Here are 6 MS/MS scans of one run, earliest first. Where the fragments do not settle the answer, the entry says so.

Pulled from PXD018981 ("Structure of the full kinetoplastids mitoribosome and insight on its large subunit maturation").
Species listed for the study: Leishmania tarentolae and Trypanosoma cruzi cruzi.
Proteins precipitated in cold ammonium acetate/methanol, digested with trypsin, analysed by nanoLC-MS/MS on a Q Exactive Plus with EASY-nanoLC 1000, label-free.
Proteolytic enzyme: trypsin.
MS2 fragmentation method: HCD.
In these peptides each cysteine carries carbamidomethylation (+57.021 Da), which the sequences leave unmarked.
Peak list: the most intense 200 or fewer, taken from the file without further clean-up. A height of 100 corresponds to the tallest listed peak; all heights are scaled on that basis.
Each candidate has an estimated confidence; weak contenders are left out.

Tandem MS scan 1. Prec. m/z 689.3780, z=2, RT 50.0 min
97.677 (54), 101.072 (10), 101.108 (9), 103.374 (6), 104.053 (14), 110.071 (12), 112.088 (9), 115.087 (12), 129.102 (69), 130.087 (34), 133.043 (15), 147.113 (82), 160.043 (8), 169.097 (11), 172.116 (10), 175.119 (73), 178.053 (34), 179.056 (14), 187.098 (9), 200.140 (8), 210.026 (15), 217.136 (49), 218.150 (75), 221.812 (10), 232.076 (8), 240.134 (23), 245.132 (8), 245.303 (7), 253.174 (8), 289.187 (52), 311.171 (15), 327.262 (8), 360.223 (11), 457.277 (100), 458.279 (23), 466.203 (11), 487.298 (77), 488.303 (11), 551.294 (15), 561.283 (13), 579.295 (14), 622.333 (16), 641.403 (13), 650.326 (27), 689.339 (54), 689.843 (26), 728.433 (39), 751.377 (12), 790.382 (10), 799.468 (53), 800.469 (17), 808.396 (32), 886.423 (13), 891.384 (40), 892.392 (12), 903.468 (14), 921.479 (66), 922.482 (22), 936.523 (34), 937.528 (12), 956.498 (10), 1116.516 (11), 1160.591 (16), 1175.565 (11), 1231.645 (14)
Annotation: 101.11 = Imm-K | 110.07 = Imm-H | 129.10 = y1-H2O+ | 130.09 = y1-NH3+ | 147.11 = y1+ | 169.10 = internal-PA | 200.14 = y2-H2O+ | 218.15 = y2+ | 240.13 = internal-PAA | 289.19 = y3+ | 311.17 = internal-PAAA | 360.22 = y4+ | 457.28 = y5+ | 458.28 = y5+ M+1 | 551.29 = a6+ | 561.28 = b6-H2O+ | 579.30 = b6+ | 622.33 = a7+ | 641.40 = y7+ | 650.33 = b7+ | 728.43 = y8+ | 790.38 = b9-H2O+ | 799.47 = y9+ | 800.47 = y9+ M+1 | 808.40 = b9+ | 903.47 = b10-H2O+ | 921.48 = b10+ | 922.48 = b10+ M+1 | 936.52 = y10+ | 937.53 = y10+ M+1 | 1231.65 = b14+
Interpretation: LGPSSHASALPAAAK
ID confidence: very strong
Mods: none | Precursor error: +0.2 ppm

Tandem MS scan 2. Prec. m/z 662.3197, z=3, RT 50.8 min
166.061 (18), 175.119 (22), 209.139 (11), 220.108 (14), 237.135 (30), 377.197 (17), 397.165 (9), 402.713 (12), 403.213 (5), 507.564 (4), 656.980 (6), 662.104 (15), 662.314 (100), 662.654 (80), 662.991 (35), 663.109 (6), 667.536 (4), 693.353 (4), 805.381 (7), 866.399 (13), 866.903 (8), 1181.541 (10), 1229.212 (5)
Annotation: 175.12 = y1+ | 209.14 = a2+ | 237.14 = b2+ | 377.20 = y3+ | 397.17 = b3+ | 402.71 = y7++ | 403.21 = y7++ M+1 | 866.40 = y15-NH3++ | 866.90 = y15-NH3++ M+1 | 1181.54 = b10+
Interpretation: VHCVERPSSEGVRDMAR
ID confidence: strong
Mods: only the fixed ones | Precursor error: +0.3 ppm

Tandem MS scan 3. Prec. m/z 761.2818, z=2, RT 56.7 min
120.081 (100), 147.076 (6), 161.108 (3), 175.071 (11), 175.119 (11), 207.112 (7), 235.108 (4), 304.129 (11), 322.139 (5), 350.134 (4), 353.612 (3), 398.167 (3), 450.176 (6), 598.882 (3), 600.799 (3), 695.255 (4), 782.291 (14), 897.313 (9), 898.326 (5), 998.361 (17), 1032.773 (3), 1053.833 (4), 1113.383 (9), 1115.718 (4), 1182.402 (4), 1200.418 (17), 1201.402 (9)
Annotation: 120.08 = Imm-F | 147.08 = a2+ | 175.07 = b2+ | 175.12 = y1+ | 207.11 = internal-SF-CO | 235.11 = internal-SF | 304.13 = b3-H2O+ | 322.14 = b3+ | 350.13 = internal-FSD | 450.18 = y3+ | 695.26 = y5+ | 782.29 = y6+ | 897.31 = y7+ | 998.36 = y8+ | 1113.38 = y9+ | 1182.40 = y10-H2O+ | 1200.42 = y10+
Interpretation: SSFSDTDSNMCDR
ID confidence: very strong
Mods: only the fixed ones | Precursor error: -1.1 ppm

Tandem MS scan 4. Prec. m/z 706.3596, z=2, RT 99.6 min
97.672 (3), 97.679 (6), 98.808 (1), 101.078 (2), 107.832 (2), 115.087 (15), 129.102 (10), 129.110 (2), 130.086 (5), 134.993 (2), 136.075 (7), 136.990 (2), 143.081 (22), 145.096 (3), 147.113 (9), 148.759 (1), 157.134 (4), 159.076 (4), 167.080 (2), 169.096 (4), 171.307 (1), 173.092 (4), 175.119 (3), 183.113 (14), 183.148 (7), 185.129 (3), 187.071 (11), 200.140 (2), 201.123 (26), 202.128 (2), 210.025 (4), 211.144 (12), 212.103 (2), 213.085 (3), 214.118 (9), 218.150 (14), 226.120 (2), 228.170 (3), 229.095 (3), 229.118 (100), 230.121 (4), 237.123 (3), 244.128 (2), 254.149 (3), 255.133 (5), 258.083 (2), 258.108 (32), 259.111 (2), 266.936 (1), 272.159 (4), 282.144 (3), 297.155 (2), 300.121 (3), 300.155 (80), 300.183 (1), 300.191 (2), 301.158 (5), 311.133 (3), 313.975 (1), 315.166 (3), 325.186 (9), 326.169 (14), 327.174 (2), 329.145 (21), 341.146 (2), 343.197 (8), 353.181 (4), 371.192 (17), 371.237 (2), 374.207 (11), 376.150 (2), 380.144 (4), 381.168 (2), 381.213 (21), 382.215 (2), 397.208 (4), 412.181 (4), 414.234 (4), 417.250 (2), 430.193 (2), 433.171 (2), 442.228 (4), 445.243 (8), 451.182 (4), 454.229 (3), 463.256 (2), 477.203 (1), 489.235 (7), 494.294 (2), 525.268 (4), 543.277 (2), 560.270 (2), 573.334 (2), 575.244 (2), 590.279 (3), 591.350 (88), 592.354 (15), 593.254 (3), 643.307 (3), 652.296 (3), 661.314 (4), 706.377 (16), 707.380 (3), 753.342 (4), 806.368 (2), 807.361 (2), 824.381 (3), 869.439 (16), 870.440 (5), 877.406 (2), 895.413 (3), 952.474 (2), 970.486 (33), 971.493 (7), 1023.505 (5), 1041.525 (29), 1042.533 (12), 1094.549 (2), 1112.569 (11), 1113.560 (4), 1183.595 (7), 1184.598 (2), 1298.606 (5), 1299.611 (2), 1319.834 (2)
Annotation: 115.09 = internal-AA-CO | 129.10 = y1-H2O+ | 130.09 = y1-NH3+ | 136.08 = Imm-Y | 143.08 = internal-AA | 145.10 = internal-AT-CO | 147.11 = y1+ | 159.08 = internal-DA-CO | 173.09 = internal-AT | 183.15 = internal-PL-CO | 187.07 = internal-DA | 200.14 = y2-H2O+ | 201.12 = a2+ | 202.13 = a2+ M+1 | 211.14 = internal-PL | 213.09 = internal-DP | 214.12 = internal-AAA | 218.15 = y2+ | 226.12 = internal-AAT-H2O | 229.12 = b2+ | 230.12 = b2+ M+1 | 244.13 = internal-AAT | 258.11 = internal-DAA | 259.11 = internal-DAA M+1 | 272.16 = a3+ | 282.14 = b3-H2O+ | 300.16 = b3+ | 301.16 = b3+ M+1 | 315.17 = internal-AAAT | 326.17 = internal-DPL | 327.17 = internal-DPL M+1 | 329.15 = internal-DAAA | 343.20 = a4+ | 353.18 = b4-H2O+ | 371.19 = b4+ | 374.21 = internal-PLY | 376.15 = internal-YDP | 380.14 = internal-TYD | 381.21 = y3+ | 382.22 = y3+ M+1 | 414.23 = a5+ | 442.23 = b5+ | 445.24 = internal-PLYA | 451.18 = internal-ATYD | 489.24 = internal-YDPL | 494.29 = y4+ | 525.27 = b6-H2O+ | 543.28 = b6+ | 591.35 = y5+ | 592.35 = y5+ M+1 | 869.44 = y7+ | 870.44 = y7+ M+1 | 952.47 = y8-H2O+ | 970.49 = y8+ | 971.49 = y8+ M+1 | 1023.51 = y9-H2O+ | 1041.53 = y9+ | 1042.53 = y9+ M+1 | 1094.55 = y10-H2O+ | 1112.57 = y10+ | 1183.60 = y11+ | 1184.60 = y11+ M+1
Interpretation: LDAAATYDPLYAK
ID confidence: very strong
Mods: none | Precursor error: +1.1 ppm

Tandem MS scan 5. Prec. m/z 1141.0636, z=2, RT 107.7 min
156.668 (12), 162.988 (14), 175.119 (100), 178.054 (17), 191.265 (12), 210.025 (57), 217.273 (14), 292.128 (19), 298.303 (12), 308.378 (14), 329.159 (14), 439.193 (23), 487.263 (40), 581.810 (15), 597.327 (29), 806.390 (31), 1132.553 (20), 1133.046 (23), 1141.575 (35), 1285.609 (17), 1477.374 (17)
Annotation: 175.12 = y1+ | 292.13 = b2+ | 439.19 = b3+ | 597.33 = y4+ | 806.39 = y6-NH3+ | 1132.55 = prec-NH3++ | 1133.05 = prec-NH3++ M+1
Interpretation: QYFYNPQAFSVIPERHER
ID confidence: weak

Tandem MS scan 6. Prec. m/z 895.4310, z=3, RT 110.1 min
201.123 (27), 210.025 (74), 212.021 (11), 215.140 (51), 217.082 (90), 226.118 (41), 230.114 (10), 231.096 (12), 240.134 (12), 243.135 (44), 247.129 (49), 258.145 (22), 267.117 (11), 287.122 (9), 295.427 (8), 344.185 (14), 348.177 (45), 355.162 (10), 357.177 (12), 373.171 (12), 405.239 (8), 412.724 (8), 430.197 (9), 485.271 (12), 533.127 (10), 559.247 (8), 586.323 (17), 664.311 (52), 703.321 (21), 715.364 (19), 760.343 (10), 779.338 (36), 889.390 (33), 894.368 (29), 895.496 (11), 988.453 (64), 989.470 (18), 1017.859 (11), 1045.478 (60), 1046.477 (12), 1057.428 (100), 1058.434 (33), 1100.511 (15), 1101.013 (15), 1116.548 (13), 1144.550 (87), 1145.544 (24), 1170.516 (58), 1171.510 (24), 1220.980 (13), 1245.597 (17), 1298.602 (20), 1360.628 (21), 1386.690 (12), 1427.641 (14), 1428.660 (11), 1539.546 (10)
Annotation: 215.14 = a2+ | 243.14 = b2+ | 344.19 = internal-TEI | 357.18 = b3+ | 430.20 = internal-ATQE | 485.27 = b4+ | 586.32 = b5+ | 664.31 = y4+ | 715.36 = b6+ | 779.34 = y5+ | 1057.43 = y7+ | 1058.43 = y7+ M+1 | 1100.51 = y17++ | 1101.01 = y17++ M+1 | 1170.52 = y8+ | 1171.51 = y8+ M+1 | 1298.60 = y9+ | 1386.69 = b12+ | 1427.64 = y10+
Interpretation: LENKTEIATQEEKIYDDYYYR
ID confidence: very strong
Mods: none | Precursor error: +2.2 ppm